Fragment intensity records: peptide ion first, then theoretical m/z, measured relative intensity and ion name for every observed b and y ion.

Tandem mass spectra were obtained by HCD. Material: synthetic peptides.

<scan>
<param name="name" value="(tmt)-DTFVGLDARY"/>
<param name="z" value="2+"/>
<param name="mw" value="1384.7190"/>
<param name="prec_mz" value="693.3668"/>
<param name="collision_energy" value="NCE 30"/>
<mzs>182.081 338.182 345.197 409.219 446.245 524.246 593.313 602.830 692.382 694.352 749.403 793.420 862.487 940.489 977.514 1041.536 1048.551</mzs>
<intensities>200 200 1300 10000 500 100 1000 1100 1300 700 700 200 400 200 3401 400 100</intensities>
<label>"y1" "y2" "b1" "y3" "b2" "y4" "b3" "b9++" "b4" "y6" "b5" "y7" "b6" "y8" "b7" "y9" "b8"</label>
</scan>

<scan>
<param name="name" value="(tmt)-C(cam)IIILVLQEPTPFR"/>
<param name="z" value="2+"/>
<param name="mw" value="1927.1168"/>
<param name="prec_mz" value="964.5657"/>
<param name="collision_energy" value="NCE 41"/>
<mzs>175.119 390.201 419.240 503.285 616.369 617.341 729.453 842.537 941.606 987.526 1054.690 1086.594 1199.678 1312.762 1425.846 1538.930</mzs>
<intensities>1899 10000 1300 7500 7500 7002 6001 4900 2600 1400 1400 1600 2800 2300 3201 1700</intensities>
<label>"y1" "b1" "y3" "b2" "b3" "y5" "b4" "b5" "b6" "y8" "b7" "y9" "y10" "y11" "y12" "y13"</label>
</scan>

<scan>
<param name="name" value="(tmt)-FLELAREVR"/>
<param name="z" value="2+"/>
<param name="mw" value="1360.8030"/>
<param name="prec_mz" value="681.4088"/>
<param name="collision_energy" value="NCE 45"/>
<mzs>175.119 274.187 377.239 403.230 480.297 490.323 544.819 559.331 594.353 619.365 630.368 732.449 743.452 803.486 872.495 959.588 985.579</mzs>
<intensities>9502 7202 5898 1801 1000 3899 500 300 300 10000 200 5400 800 3101 400 700 700</intensities>
<label>"y1" "y2" "b1" "y3" "b6++" "b2" "b7++" "y4" "b8++" "b3" "y5" "b4" "y6" "b5" "y7" "b6" "y8"</label>
</scan>

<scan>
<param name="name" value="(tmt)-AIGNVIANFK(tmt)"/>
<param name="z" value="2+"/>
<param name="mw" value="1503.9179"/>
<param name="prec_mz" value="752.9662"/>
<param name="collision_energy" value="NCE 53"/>
<mzs>301.207 376.276 414.291 471.313 523.344 585.356 637.387 684.424 708.424 797.508</mzs>
<intensities>10000 1300 2100 2300 500 4500 200 800 100 200</intensities>
<label>"b1" "y1" "b2" "b3" "y2" "b4" "y3" "b5" "y4" "b6"</label>
</scan>

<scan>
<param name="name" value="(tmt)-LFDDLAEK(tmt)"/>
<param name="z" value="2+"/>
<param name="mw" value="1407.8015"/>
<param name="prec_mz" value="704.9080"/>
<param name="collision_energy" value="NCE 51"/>
<mzs>343.254 376.276 490.323 505.318 576.355 605.350 689.440 720.377 804.466 833.461 904.498</mzs>
<intensities>7202 4399 1899 1600 1500 4500 900 10000 200 900 200</intensities>
<label>"b1" "y1" "b2" "y2" "y3" "b3" "y4" "b4" "y5" "b5" "b6"</label>
</scan>

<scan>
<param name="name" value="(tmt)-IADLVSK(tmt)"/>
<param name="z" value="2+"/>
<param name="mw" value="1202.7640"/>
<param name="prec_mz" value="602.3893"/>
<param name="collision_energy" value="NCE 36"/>
<mzs>343.254 376.276 414.291 463.308 529.318 562.376 642.402 675.460 741.471 790.487 828.503 861.524</mzs>
<intensities>4199 2100 2200 4800 10000 2500 3701 6099 3301 2500 1200 6099</intensities>
<label>"b1" "y1" "b2" "y2" "b3" "y3" "b4" "y4" "b5" "y5" "b6" "y6"</label>
</scan>

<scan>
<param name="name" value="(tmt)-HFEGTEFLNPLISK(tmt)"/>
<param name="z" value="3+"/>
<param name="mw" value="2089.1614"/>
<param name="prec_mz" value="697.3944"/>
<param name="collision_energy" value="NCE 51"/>
<mzs>184.118 257.652 322.174 350.684 367.229 376.276 401.208 463.308 465.730 514.298 576.392 643.340 689.476 700.362 786.529 801.409 930.452 1077.520</mzs>
<intensities>300 600 1700 2000 10000 2700 400 6401 300 2800 2900 2200 600 1600 500 1000 1300 200</intensities>
<label>"b1++" "b2++" "b3++" "b4++" "b1" "y1" "b5++" "y2" "b6++" "b2" "y3" "b3" "y4" "b4" "y5" "b5" "b6" "b7"</label>
</scan>